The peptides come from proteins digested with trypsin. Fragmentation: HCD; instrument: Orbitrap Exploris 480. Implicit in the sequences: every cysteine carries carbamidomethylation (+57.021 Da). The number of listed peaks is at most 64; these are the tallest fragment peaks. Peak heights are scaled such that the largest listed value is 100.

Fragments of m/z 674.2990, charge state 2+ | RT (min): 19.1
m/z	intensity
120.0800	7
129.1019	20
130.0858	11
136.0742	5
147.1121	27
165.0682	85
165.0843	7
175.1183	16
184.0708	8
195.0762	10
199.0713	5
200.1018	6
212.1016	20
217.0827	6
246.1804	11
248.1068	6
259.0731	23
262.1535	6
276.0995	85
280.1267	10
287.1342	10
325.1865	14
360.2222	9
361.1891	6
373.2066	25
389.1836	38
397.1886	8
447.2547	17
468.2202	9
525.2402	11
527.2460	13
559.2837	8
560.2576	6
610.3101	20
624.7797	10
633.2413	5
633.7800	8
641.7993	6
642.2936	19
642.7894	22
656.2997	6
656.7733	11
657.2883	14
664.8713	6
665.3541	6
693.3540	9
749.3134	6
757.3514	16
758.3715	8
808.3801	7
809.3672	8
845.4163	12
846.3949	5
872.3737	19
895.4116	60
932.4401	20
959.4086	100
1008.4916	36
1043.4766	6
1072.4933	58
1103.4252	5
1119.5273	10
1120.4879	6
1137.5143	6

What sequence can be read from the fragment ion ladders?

Neutral precursor mass: 1346.583 Da, from m/z 674.2990 at charge 2+.

y ladder, read from the C-terminal end, beginning with water plus a proton (19.018):
y1 147.1121: +128.0943 = K
y2 246.1804: +99.0683 = V
y3 360.2222: +114.0418 = N
y4 447.2547: +87.0325 = S
y6 757.3514: +310.0967 = possibly M(+15.99) + Y (order not shown)
y7 872.3737: +115.0223 = D
y8 959.4086: +87.0349 = S
y9 1072.4933: +113.0847 = L/I
Remaining mass between the last y ion and MH+: 275.10 = possibly M(+15.99) + Q (order not shown)

b ions in order from the N-terminus, measured from a proton (1.007):
b2 276.0995: +275.0922 = possibly M(+15.99) + Q (order not shown)
b3 389.1836: +113.0841 = L/I

That gives [gap 275.0922]LSD[gap 310.0967]SNVK; these steps do not settle the rest. Read L as L or I.

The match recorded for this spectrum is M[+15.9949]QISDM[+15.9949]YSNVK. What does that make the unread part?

275.0922: M[+15.9949]Q, 275.094 by calculation
310.0967: M[+15.9949]Y, 310.099 by calculation
Total: 1346.585 Da calculated, 1346.583 Da from the precursor.

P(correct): 99%
Peaks accounted for: 129.10 = y1-H2O, 130.09 = y1-NH3, 136.07 = Y immonium, 147.11 = y1, 212.10 = b2-CH4SO, 246.18 = y2, 248.11 = a2, 259.07 = b2-NH3, 276.10 = b2, 325.19 = b3-CH4SO, 360.22 = y3, 361.19 = a3, 389.18 = b3, 447.25 = y4, 527.25 = b5-CH4SO, 642.29 = parent-CH4SO^2+, 642.79 = parent-CH4SO^2+ isotope, 693.35 = y6-CH4SO, 757.35 = y6, 808.38 = y7-CH4SO, 872.37 = y7, 895.41 = y8-CH4SO, 959.41 = y8, 1008.49 = y9-CH4SO, 1072.49 = y9